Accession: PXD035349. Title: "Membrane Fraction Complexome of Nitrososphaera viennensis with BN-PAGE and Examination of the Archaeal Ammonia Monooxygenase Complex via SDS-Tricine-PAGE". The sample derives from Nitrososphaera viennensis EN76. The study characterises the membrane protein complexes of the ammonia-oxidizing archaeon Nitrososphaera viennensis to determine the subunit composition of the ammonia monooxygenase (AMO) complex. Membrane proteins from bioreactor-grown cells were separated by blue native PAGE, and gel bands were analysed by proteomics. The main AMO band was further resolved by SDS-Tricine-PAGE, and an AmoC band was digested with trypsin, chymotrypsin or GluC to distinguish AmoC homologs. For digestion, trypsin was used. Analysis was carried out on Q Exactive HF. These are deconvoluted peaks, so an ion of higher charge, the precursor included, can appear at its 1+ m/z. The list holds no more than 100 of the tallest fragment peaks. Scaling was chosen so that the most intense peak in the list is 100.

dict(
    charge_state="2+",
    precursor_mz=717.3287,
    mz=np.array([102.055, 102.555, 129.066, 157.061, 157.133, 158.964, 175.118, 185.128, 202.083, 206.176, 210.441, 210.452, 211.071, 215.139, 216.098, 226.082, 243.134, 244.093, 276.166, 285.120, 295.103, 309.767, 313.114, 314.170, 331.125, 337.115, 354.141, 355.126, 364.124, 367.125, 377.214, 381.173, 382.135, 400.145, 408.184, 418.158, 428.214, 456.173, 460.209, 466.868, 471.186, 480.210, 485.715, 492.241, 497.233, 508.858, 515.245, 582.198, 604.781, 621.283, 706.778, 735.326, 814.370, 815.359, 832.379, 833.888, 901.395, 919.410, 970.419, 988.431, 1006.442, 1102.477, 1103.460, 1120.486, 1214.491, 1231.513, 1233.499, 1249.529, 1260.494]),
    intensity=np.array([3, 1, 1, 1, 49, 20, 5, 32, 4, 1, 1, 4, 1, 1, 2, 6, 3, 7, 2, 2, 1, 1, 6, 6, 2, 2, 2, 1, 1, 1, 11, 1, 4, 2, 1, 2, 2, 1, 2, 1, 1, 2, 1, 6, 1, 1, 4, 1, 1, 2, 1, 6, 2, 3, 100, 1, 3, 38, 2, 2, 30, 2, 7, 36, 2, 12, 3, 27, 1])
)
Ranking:
1) AIENSSPNEDTTR (99%)
Precursor error: -0.1 ppm
Explained intensity: 86%
Backbone bonds with an ion: 11 of 12
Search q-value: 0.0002
Protein's organism: Nitrososphaera viennensis
Measured neutral mass: 1432.643 Da
Residues whose order the peaks leave open: A1-I2
Fragment matches: 102.055 (E immonium) | 157.133 (a2) | 175.118 (y1) | 185.128 (b2) | 202.083 (internal NS) | 215.139 (internal IE-CO) | 216.098 (internal EN-CO) | 226.082 (internal EN-H2O) | 243.134 (internal IE) | 244.093 (internal EN) | 276.166 (y2) | 313.114 (internal ENS-H2O) | 314.170 (b3) | 331.125 (internal ENS) | 377.214 (y3) | 408.184 (y7-NH3^2+) | 418.158 (internal ENSS) | 428.214 (b4) | 456.173 (internal PNED) | 460.209 (y8^2+) | 492.241 (y4) | 497.233 (b5-H2O) | 515.245 (b5) | 621.283 (y5) | 735.326 (y6) | 814.370 (y7-H2O) | 815.359 (y7-NH3) | 832.379 (y7) | 901.395 (y8-H2O) | 919.410 (y8) | 988.431 (y9-H2O) | 1006.442 (y9) | 1102.477 (y10-H2O) | 1103.460 (y10-NH3) | 1120.486 (y10) | 1231.513 (y11-H2O) | 1249.529 (y11)